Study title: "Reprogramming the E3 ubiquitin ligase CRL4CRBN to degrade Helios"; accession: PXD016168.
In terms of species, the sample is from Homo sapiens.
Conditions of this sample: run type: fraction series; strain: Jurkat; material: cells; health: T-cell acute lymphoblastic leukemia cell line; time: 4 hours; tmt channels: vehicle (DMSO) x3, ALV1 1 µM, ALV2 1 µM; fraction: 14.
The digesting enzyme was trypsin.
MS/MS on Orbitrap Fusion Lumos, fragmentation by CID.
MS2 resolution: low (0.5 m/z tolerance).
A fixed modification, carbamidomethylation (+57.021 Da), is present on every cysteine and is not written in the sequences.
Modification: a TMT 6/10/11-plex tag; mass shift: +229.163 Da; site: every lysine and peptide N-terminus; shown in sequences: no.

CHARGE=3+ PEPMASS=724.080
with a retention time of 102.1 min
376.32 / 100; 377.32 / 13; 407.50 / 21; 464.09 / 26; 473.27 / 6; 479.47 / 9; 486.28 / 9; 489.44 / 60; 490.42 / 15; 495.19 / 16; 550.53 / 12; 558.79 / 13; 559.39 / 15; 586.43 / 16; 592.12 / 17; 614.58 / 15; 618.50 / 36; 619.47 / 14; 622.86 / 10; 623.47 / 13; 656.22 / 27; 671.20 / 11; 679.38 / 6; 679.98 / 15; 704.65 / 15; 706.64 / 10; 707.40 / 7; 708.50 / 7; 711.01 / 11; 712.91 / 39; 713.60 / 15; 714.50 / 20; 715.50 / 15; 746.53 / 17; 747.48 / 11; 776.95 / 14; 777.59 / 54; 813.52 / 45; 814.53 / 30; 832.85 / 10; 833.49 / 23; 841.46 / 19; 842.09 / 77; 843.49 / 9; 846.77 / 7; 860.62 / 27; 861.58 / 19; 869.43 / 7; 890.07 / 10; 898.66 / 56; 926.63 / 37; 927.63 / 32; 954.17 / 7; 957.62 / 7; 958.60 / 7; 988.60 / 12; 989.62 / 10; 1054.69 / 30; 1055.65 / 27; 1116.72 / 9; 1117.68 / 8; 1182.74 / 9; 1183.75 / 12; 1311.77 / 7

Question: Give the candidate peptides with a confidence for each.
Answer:
- NEIQVLQQQNQELK	near certain, 99%

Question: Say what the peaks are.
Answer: 376.32 (y(1)), 377.32 (y(1) isotope), 473.27 (b(2)), 489.44 (y(2)), 490.42 (y(2) isotope), 558.79 (y(7)++), 586.43 (b(3)), 592.12 (b(8)++), 618.50 (y(3)), 619.47 (y(3) isotope), 622.86 (y(8)++), 656.22 (b(9)++), 679.38 (y(9)++), 712.91 (b(10)++), 714.50 (b(4)), 746.53 (y(4)), 776.95 (b(11)++), 813.52 (b(5)), 814.53 (b(5) isotope), 841.46 (b(12)++), 860.62 (y(5)), 861.58 (y(5) isotope), 926.63 (b(6)), 988.60 (y(6)), 1054.69 (b(7)), 1116.72 (y(7)), 1117.68 (y(7) isotope), 1182.74 (b(8))

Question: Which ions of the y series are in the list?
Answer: y1, y2, y3, y4, y5, y6, y7, y8 and y9.

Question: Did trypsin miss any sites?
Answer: Zero.